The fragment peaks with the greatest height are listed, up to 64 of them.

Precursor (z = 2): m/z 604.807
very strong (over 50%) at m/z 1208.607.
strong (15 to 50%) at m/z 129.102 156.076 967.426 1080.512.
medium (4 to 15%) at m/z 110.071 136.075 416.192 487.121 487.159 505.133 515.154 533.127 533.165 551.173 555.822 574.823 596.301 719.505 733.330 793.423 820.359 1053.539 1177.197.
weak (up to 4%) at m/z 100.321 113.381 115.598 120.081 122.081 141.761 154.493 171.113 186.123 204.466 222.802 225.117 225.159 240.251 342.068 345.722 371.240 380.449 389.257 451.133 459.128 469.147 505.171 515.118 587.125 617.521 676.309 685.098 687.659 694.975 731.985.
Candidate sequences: {"KLFSGPYPYH": "99%"}
Theoretical neutral mass: 1207.6026 Da; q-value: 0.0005; Protein: F-box only protein 38 (FBXO38, Q6PIJ6); Taxon: Homo sapiens; Measured neutral mass: 1207.599 Da; Residues the ladder does not order: P6-Y7, P8-Y9
Fragment matches: 110.071 immonium H, 120.081 immonium F, 136.075 immonium Y, 156.076 y1, 225.159 b2-NH3, 371.240 b3-H2O, 389.257 b3, 416.192 y3, 676.309 y5, 733.330 y6, 793.423 b7, 820.359 y7, 967.426 y8, 1053.539 b9, 1080.512 y9, 1208.607 parent

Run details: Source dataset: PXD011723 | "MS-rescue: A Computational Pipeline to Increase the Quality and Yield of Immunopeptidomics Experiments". The biological material was derived from Homo sapiens. Detergent lysis, W6/32 anti-HLA class I immunoprecipitation, acid elution, reversed-phase prefractionation pooled into two fractions (odd/even), nano-UPLC-MS/MS on Orbitrap Fusion Lumos, unspecific cleavage, label-free. Digestion: none; peptides measured without protease treatment. The experiment used Orbitrap Fusion Lumos as its mass spectrometer.